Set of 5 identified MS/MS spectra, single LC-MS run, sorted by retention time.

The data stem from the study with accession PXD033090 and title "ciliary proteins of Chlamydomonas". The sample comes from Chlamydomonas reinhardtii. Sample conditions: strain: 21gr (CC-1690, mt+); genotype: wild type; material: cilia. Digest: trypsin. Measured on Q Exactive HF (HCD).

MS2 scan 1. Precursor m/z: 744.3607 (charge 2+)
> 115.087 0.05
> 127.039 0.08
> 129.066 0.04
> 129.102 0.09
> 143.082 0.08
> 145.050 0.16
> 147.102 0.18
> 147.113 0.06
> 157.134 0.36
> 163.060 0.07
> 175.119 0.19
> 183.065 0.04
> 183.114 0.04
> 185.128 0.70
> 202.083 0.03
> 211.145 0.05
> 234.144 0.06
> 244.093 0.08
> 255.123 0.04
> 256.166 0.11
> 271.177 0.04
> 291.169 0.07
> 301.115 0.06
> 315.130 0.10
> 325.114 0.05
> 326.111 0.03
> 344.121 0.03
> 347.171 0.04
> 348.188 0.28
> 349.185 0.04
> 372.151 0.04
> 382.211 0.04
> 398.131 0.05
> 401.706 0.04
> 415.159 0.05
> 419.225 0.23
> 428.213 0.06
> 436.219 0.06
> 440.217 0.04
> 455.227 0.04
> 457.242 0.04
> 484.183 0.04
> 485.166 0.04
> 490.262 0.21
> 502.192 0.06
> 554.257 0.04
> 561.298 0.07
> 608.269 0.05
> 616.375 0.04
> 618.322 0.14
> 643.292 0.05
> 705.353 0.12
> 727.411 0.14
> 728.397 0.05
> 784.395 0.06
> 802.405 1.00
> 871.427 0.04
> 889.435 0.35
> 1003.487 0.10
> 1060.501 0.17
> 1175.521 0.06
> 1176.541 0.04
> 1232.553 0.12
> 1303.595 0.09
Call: IAAGDGNSPSGAAAGGSK (near certain, 99%)
Matched intensity: 75%; Measured neutral mass: 1486.707 Da
Peaks accounted for:
> 115.087 0.05 internal AA-CO
> 127.039 0.08 none
> 129.066 0.04 internal AG
> 129.102 0.09 y1-H2O
> 143.082 0.08 internal AA
> 145.050 0.16 none
> 147.102 0.18 none
> 147.113 0.06 y1
> 157.134 0.36 a2
> 163.060 0.07 none
> 175.119 0.19 none
> 183.065 0.04 none
> 183.114 0.04 none
> 185.128 0.70 b2
> 202.083 0.03 internal NS
> 211.145 0.05 none
> 234.144 0.06 y2
> 244.093 0.08 internal AGD
> 255.123 0.04 none
> 256.166 0.11 b3
> 271.177 0.04 none
> 291.169 0.07 y3
> 301.115 0.06 internal AGDG
> 315.130 0.10 internal AAGD
> 325.114 0.05 none
> 326.111 0.03 none
> 344.121 0.03 internal GDGN
> 347.171 0.04 none
> 348.188 0.28 y4
> 349.185 0.04 none
> 372.151 0.04 none
> 382.211 0.04 none
> 398.131 0.05 none
> 401.706 0.04 y10++
> 415.159 0.05 none
> 419.225 0.23 y5
> 428.213 0.06 b5
> 436.219 0.06 y11-H2O++
> 440.217 0.04 none
> 455.227 0.04 internal PSGAAA
> 457.242 0.04 none
> 484.183 0.04 none
> 485.166 0.04 none
> 490.262 0.21 y6
> 502.192 0.06 none
> 554.257 0.04 none
> 561.298 0.07 y7
> 608.269 0.05 y15-NH3++
> 616.375 0.04 none
> 618.322 0.14 y8
> 643.292 0.05 y16-H2O++
> 705.353 0.12 y9
> 727.411 0.14 none
> 728.397 0.05 none
> 784.395 0.06 y10-H2O
> 802.405 1.00 y10
> 871.427 0.04 y11-H2O
> 889.435 0.35 y11
> 1003.487 0.10 y12
> 1060.501 0.17 y13
> 1175.521 0.06 y14
> 1176.541 0.04 none
> 1232.553 0.12 y15
> 1303.595 0.09 y16

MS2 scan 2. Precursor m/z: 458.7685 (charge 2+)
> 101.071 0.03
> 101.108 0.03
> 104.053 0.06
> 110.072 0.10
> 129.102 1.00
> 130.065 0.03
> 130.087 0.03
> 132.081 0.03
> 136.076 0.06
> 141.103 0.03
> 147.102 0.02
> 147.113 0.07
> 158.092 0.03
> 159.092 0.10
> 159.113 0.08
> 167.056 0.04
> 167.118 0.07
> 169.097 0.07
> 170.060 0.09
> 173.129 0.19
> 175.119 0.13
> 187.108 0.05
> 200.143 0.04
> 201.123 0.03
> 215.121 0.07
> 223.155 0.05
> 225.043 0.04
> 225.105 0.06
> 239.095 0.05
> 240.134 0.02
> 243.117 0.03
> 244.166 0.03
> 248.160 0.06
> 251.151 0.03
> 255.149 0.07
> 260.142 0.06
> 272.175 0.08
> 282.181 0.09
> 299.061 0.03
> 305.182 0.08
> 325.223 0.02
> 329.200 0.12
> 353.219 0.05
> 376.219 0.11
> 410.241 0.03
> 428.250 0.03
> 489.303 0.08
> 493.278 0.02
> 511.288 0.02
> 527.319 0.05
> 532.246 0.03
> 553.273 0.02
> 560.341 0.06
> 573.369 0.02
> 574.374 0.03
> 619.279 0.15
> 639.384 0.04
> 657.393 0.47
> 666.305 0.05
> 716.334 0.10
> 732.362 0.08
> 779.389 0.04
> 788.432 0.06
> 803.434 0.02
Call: KMPALAGTK (near certain, 99%)
Matched intensity: 51%; Measured neutral mass: 915.522 Da
Peaks accounted for:
> 101.071 0.03 none
> 101.108 0.03 a1
> 104.053 0.06 imm M
> 110.072 0.10 none
> 129.102 1.00 y1-H2O
> 130.065 0.03 none
> 130.087 0.03 y1-NH3
> 132.081 0.03 none
> 136.076 0.06 none
> 141.103 0.03 none
> 147.102 0.02 none
> 147.113 0.07 y1
> 158.092 0.03 none
> 159.092 0.10 none
> 159.113 0.08 none
> 167.056 0.04 none
> 167.118 0.07 none
> 169.097 0.07 none
> 170.060 0.09 none
> 173.129 0.19 none
> 175.119 0.13 none
> 187.108 0.05 none
> 200.143 0.04 none
> 201.123 0.03 none
> 215.121 0.07 none
> 223.155 0.05 none
> 225.043 0.04 none
> 225.105 0.06 none
> 239.095 0.05 none
> 240.134 0.02 none
> 243.117 0.03 b2-NH3
> 244.166 0.03 none
> 248.160 0.06 y2
> 251.151 0.03 none
> 255.149 0.07 none
> 260.142 0.06 b2
> 272.175 0.08 none
> 282.181 0.09 internal PAL
> 299.061 0.03 none
> 305.182 0.08 y3
> 325.223 0.02 none
> 329.200 0.12 y7++
> 353.219 0.05 internal PALA
> 376.219 0.11 y4
> 410.241 0.03 internal PALAG
> 428.250 0.03 none
> 489.303 0.08 y5
> 493.278 0.02 none
> 511.288 0.02 internal PALAGT
> 527.319 0.05 none
> 532.246 0.03 none
> 553.273 0.02 none
> 560.341 0.06 y6
> 573.369 0.02 none
> 574.374 0.03 none
> 619.279 0.15 none
> 639.384 0.04 y7-H2O
> 657.393 0.47 y7
> 666.305 0.05 none
> 716.334 0.10 none
> 732.362 0.08 none
> 779.389 0.04 none
> 788.432 0.06 y8
> 803.434 0.02 none

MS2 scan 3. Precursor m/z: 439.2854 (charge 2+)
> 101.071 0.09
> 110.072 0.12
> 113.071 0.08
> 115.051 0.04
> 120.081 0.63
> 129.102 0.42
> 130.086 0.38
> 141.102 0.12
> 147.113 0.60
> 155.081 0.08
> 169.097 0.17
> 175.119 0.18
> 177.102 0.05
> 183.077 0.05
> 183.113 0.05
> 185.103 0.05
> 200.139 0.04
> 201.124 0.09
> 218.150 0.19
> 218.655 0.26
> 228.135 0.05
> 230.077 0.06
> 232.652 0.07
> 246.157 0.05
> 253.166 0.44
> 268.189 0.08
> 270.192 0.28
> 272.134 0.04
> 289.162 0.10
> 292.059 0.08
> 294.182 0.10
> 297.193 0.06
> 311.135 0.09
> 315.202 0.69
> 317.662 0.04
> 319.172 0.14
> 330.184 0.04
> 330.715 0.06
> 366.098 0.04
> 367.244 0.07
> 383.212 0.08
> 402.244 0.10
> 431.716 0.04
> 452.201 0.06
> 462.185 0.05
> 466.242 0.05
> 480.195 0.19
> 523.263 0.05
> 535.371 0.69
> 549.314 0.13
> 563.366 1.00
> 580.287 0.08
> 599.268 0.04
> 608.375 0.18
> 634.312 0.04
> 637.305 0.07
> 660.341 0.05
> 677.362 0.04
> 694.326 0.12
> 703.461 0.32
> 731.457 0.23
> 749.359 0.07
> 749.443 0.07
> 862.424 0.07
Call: IRPPVPAK (near certain, 99%)
Matched intensity: 61%; Measured neutral mass: 876.556 Da
Peaks accounted for:
> 101.071 0.09 none
> 110.072 0.12 none
> 113.071 0.08 none
> 115.051 0.04 none
> 120.081 0.63 none
> 129.102 0.42 y1-H2O
> 130.086 0.38 y1-NH3
> 141.102 0.12 internal PA-CO
> 147.113 0.60 y1
> 155.081 0.08 none
> 169.097 0.17 internal PA
> 175.119 0.18 none
> 177.102 0.05 none
> 183.077 0.05 none
> 183.113 0.05 none
> 185.103 0.05 none
> 200.139 0.04 y2-H2O
> 201.124 0.09 y2-NH3
> 218.150 0.19 y2
> 218.655 0.26 none
> 228.135 0.05 none
> 230.077 0.06 none
> 232.652 0.07 b4++
> 246.157 0.05 none
> 253.166 0.44 b2-NH3
> 268.189 0.08 none
> 270.192 0.28 b2
> 272.134 0.04 none
> 289.162 0.10 none
> 292.059 0.08 none
> 294.182 0.10 internal PPV
> 297.193 0.06 y3-H2O
> 311.135 0.09 none
> 315.202 0.69 y3
> 317.662 0.04 none
> 319.172 0.14 none
> 330.184 0.04 none
> 330.715 0.06 b6++
> 366.098 0.04 none
> 367.244 0.07 b3
> 383.212 0.08 none
> 402.244 0.10 none
> 431.716 0.04 none
> 452.201 0.06 none
> 462.185 0.05 none
> 466.242 0.05 none
> 480.195 0.19 none
> 523.263 0.05 none
> 535.371 0.69 a5
> 549.314 0.13 none
> 563.366 1.00 b5
> 580.287 0.08 none
> 599.268 0.04 none
> 608.375 0.18 y6
> 634.312 0.04 none
> 637.305 0.07 none
> 660.341 0.05 none
> 677.362 0.04 none
> 694.326 0.12 none
> 703.461 0.32 a7
> 731.457 0.23 b7
> 749.359 0.07 none
> 749.443 0.07 none
> 862.424 0.07 none

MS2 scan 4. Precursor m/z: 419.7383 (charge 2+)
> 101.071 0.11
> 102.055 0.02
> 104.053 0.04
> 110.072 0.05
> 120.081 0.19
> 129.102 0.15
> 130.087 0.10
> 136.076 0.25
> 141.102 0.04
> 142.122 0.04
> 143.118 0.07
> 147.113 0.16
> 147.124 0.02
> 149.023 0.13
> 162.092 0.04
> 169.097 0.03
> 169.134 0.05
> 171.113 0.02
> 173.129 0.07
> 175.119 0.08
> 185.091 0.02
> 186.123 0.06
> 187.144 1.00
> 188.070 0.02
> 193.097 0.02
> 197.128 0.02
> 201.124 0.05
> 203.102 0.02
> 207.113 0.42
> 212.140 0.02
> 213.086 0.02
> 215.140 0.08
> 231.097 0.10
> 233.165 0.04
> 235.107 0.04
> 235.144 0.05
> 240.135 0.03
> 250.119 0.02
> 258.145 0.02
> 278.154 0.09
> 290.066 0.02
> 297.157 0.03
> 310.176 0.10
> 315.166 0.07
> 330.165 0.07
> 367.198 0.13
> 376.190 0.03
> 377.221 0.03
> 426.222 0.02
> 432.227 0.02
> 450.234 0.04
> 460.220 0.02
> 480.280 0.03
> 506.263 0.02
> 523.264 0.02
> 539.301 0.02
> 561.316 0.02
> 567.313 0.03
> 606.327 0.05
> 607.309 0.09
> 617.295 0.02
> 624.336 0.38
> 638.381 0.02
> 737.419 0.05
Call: TLGSLGYK (near certain, 99%)
Matched intensity: 58%; Measured neutral mass: 837.462 Da
Peaks accounted for:
> 101.071 0.11 none
> 102.055 0.02 none
> 104.053 0.04 none
> 110.072 0.05 none
> 120.081 0.19 none
> 129.102 0.15 y1-H2O
> 130.087 0.10 y1-NH3
> 136.076 0.25 imm Y
> 141.102 0.04 none
> 142.122 0.04 none
> 143.118 0.07 internal LG-CO
> 147.113 0.16 y1
> 147.124 0.02 none
> 149.023 0.13 none
> 162.092 0.04 none
> 169.097 0.03 none
> 169.134 0.05 none
> 171.113 0.02 internal LG
> 173.129 0.07 internal SL-CO
> 175.119 0.08 none
> 185.091 0.02 none
> 186.123 0.06 none
> 187.144 1.00 a2
> 188.070 0.02 none
> 193.097 0.02 none
> 197.128 0.02 b2-H2O
> 201.124 0.05 internal SL
> 203.102 0.02 none
> 207.113 0.42 none
> 212.140 0.02 none
> 213.086 0.02 none
> 215.140 0.08 b2
> 231.097 0.10 none
> 233.165 0.04 none
> 235.107 0.04 none
> 235.144 0.05 none
> 240.135 0.03 internal LGS-H2O
> 250.119 0.02 none
> 258.145 0.02 internal LGS
> 278.154 0.09 none
> 290.066 0.02 none
> 297.157 0.03 none
> 310.176 0.10 y2
> 315.166 0.07 internal GSLG
> 330.165 0.07 none
> 367.198 0.13 y3
> 376.190 0.03 none
> 377.221 0.03 none
> 426.222 0.02 none
> 432.227 0.02 none
> 450.234 0.04 none
> 460.220 0.02 none
> 480.280 0.03 y4
> 506.263 0.02 none
> 523.264 0.02 none
> 539.301 0.02 none
> 561.316 0.02 none
> 567.313 0.03 y5
> 606.327 0.05 y6-H2O
> 607.309 0.09 y6-NH3
> 617.295 0.02 none
> 624.336 0.38 y6
> 638.381 0.02 none
> 737.419 0.05 y7

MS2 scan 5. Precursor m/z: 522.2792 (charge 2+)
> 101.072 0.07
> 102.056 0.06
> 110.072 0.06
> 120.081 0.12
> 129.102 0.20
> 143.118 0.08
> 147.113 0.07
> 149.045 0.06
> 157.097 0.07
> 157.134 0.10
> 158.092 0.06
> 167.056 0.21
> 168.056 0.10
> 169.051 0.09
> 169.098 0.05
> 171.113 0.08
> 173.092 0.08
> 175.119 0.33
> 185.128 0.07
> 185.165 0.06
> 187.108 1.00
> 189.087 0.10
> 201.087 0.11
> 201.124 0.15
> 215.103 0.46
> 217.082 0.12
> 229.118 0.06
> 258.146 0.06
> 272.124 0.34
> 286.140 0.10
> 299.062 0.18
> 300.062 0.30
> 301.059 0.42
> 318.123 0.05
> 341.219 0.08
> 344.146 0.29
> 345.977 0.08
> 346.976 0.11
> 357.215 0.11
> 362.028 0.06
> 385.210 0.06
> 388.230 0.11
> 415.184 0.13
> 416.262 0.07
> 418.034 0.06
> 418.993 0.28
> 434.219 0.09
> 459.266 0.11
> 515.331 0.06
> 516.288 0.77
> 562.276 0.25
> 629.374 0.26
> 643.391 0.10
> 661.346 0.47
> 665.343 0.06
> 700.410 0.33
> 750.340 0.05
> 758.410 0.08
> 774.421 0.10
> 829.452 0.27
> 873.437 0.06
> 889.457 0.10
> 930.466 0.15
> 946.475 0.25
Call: IGDDGAVALGR (very likely, 90%)
Matched intensity: 12%; Measured neutral mass: 1042.544 Da
Peaks accounted for:
> 101.072 0.07 none
> 102.056 0.06 none
> 110.072 0.06 none
> 120.081 0.12 none
> 129.102 0.20 none
> 143.118 0.08 a2
> 147.113 0.07 none
> 149.045 0.06 none
> 157.097 0.07 none
> 157.134 0.10 none
> 158.092 0.06 y1-NH3
> 167.056 0.21 none
> 168.056 0.10 none
> 169.051 0.09 none
> 169.098 0.05 none
> 171.113 0.08 b2
> 173.092 0.08 none
> 175.119 0.33 y1
> 185.128 0.07 none
> 185.165 0.06 none
> 187.108 1.00 none
> 189.087 0.10 none
> 201.087 0.11 none
> 201.124 0.15 none
> 215.103 0.46 none
> 217.082 0.12 none
> 229.118 0.06 none
> 258.146 0.06 a3
> 272.124 0.34 none
> 286.140 0.10 b3
> 299.062 0.18 none
> 300.062 0.30 none
> 301.059 0.42 none
> 318.123 0.05 none
> 341.219 0.08 none
> 344.146 0.29 none
> 345.977 0.08 none
> 346.976 0.11 none
> 357.215 0.11 none
> 362.028 0.06 none
> 385.210 0.06 none
> 388.230 0.11 none
> 415.184 0.13 none
> 416.262 0.07 y4
> 418.034 0.06 none
> 418.993 0.28 none
> 434.219 0.09 none
> 459.266 0.11 none
> 515.331 0.06 y5
> 516.288 0.77 none
> 562.276 0.25 none
> 629.374 0.26 none
> 643.391 0.10 y7
> 661.346 0.47 none
> 665.343 0.06 none
> 700.410 0.33 none
> 750.340 0.05 none
> 758.410 0.08 y8
> 774.421 0.10 none
> 829.452 0.27 none
> 873.437 0.06 y9
> 889.457 0.10 none
> 930.466 0.15 y10
> 946.475 0.25 none
Probable co-eluting peptide: DVEALGAAAAR (2+), giving 215.103 b2 | 344.146 b3 | 388.230 y4 | 415.184 b4 | 459.266 y5 | 516.288 y6 | 629.374 y7 | 700.410 y8 | 829.452 y9